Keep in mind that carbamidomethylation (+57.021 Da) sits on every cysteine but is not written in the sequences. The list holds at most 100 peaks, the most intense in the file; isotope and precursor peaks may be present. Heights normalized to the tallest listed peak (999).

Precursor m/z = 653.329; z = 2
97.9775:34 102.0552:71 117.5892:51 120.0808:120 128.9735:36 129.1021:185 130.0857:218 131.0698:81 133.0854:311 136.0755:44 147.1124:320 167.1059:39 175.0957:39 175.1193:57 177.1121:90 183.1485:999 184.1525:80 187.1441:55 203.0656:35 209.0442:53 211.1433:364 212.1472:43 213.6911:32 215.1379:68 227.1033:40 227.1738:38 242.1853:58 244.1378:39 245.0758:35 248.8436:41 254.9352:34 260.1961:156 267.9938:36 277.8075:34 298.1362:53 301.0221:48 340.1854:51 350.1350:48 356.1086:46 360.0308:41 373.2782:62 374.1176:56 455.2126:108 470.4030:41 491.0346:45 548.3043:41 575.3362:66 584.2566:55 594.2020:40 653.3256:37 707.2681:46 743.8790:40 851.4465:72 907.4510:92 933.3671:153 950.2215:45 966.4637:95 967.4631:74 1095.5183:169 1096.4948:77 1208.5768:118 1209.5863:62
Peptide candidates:
- PLEDEFSDILK, probability 0.99
Modified residues: none
Formula: C59H92N12O21
Calculated monoisotopic mass: 1304.6500 Da
Share of listed intensity explained: 63%
Bond coverage: 8 of 10
Neutral mass: 1304.643 Da
Fragment annotation:
147.1124 y1
260.1961 y2
373.2782 y3
575.3362 y5
851.4465 y7
966.4637 y8
1095.5183 y9
211.1433 b2
340.1854 b3
455.2126 b4
584.2566 b5
129.1021 y1-H2O
130.0857 y1-NH3
242.1853 y2-H2O
183.1485 a2
653.3256 precursor(2+)
203.0656 internal SD
227.1738 internal IL
245.0758 internal ED
350.1350 internal FSD
356.1086 internal EDE-H2O
374.1176 internal EDE
102.0552 imm. E
120.0808 imm. F
184.1525 a2 13C
212.1472 b2 13C
967.4631 y8 13C

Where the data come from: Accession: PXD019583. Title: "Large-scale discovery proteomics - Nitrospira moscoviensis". The sample comes from Nitrospira moscoviensis. Experimental condition: run type: fraction series; strain: M-1; genome: NZ_CP011801.1; material: cells; medium: NOB mineral salts medium with nitrite; setting: membrane bioreactor, steady state; extract: soluble protein fraction, high pH reversed-phase fractionated; fraction: high pH fraction 3. For digestion, trypsin was used. Measured on Q Exactive.